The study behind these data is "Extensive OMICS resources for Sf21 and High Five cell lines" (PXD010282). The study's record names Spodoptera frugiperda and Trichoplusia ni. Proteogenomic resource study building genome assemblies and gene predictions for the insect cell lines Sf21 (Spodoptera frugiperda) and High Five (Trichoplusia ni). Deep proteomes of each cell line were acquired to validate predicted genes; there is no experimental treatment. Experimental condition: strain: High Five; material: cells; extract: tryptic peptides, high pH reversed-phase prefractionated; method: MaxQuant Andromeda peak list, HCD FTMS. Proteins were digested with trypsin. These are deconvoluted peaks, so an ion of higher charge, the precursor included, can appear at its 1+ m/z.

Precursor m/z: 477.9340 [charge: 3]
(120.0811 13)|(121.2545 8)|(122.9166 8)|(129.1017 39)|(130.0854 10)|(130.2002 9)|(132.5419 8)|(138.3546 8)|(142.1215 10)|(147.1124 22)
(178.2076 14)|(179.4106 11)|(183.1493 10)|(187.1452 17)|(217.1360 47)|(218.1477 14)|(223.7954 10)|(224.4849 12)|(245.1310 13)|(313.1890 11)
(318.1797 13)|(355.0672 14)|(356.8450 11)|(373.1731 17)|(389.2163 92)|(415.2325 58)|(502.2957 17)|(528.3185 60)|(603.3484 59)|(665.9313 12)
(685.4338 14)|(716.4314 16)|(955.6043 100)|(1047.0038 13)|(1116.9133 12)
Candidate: MLGSDIVLTIAGNK (99%)
Modifications: none; Molecular formula: C62H110N16O20S; Cleavages seen: 7 of 13; Residues the ladder does not order: M1-L2, G3-V7, G12-N13
Fragment matches: y4 (389.22); y6 (603.35); a2 (217.14); y1-H2O (129.10); y1 (147.11); internal-LGSD (373.17); y5 (502.30); y7 (716.43); b2 (245.13); y3 (318.18); y1-NH3 (130.09)